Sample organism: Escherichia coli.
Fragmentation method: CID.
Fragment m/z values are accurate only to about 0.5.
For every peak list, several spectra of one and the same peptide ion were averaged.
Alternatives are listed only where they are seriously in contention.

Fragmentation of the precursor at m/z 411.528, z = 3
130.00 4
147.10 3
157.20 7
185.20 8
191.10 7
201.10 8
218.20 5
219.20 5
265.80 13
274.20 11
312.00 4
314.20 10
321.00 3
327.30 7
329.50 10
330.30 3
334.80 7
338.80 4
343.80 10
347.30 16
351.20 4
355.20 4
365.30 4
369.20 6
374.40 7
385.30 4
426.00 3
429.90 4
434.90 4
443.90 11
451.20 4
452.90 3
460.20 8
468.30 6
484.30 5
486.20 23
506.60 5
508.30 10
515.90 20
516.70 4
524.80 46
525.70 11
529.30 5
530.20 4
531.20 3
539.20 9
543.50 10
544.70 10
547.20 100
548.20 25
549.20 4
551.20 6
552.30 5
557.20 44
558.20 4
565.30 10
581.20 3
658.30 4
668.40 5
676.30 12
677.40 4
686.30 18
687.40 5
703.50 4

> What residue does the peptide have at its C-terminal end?
Arginine, i.e. R.

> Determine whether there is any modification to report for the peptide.
No, nothing to report.

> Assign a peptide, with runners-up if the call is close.
TDPGPAFDWAR
Certainty: 95%

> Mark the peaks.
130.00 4 ?
147.10 3 ?
157.20 7 ?
185.20 8 ?
191.10 7 ?
201.10 8 ?
218.20 5 ?
219.20 5 ?
265.80 13 ?
274.20 11 y4^2+
312.00 4 ?
314.20 10 b3
321.00 3 ?
327.30 7 ?
329.50 10 ?
330.30 3 ?
334.80 7 ?
338.80 4 ?
343.80 10 b7^2+
347.30 16 ?
351.20 4 ?
355.20 4 ?
365.30 4 ?
369.20 6 ?
374.40 7 ?
385.30 4 ?
426.00 3 ?
429.90 4 ?
434.90 4 ?
443.90 11 ?
451.20 4 ?
452.90 3 ?
460.20 8 y8^2+
468.30 6 b5
484.30 5 ?
486.20 23 ?
506.60 5 ?
508.30 10 ?
515.90 20 ?
516.70 4 ?
524.80 46 ?
525.70 11 ?
529.30 5 ?
530.20 4 ?
531.20 3 ?
539.20 9 b6
543.50 10 ?
544.70 10 ?
547.20 100 y4
548.20 25 y4 M+1
549.20 4 ?
551.20 6 ?
552.30 5 ?
557.20 44 y10-H2O^2+
558.20 4 ?
565.30 10 ?
581.20 3 ?
658.30 4 ?
668.40 5 ?
676.30 12 ?
677.40 4 ?
686.30 18 b7
687.40 5 b7 M+1
703.50 4 ?